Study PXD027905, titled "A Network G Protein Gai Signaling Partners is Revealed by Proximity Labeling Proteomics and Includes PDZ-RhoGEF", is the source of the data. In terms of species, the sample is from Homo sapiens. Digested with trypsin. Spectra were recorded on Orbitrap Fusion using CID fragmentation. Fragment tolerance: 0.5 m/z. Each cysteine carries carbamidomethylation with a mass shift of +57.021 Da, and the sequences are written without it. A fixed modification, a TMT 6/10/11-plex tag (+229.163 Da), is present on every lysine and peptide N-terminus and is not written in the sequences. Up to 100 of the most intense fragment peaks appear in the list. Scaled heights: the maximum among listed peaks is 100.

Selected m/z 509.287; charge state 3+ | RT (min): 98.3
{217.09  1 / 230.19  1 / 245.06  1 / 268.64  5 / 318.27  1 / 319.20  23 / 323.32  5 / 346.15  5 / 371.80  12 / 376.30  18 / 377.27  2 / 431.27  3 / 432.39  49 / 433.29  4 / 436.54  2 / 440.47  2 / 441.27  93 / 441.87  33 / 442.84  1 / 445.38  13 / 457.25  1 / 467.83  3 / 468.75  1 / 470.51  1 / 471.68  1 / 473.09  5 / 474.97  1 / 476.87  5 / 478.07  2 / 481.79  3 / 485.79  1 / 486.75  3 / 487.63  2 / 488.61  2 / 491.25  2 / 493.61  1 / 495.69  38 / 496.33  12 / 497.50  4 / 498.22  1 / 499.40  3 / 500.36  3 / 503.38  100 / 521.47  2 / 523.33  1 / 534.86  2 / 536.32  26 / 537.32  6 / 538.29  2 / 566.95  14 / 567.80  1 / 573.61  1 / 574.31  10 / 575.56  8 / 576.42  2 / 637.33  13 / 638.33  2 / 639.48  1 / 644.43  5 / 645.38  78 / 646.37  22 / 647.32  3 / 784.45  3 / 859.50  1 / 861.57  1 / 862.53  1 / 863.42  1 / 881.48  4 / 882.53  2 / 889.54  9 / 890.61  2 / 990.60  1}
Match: SASVAPFTCK, probability 99%
Monoisotopic mass: 1524.8376 Da | Bonds covered: 6 of 9 | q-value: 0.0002
Peak labels: 268.64 y2++, 319.20 y3++, 323.32 b5++, 371.80 b6++, 376.30 y1, 377.27 y1 isotope, 432.39 y5-H2O++, 441.27 y5++, 445.38 b7++, 467.83 y6-H2O++, 476.87 y6++, 486.75 b8-H2O++, 495.69 b8++, 503.38 precursor-H2O+++, 536.32 y2, 537.32 y2 isotope, 566.95 b9-H2O++, 574.31 b4, 637.33 y3, 638.33 y3 isotope, 645.38 b5, 646.37 b5 isotope, 784.45 y4, 881.48 y5, 882.53 y5 isotope, 889.54 b7, 890.61 b7 isotope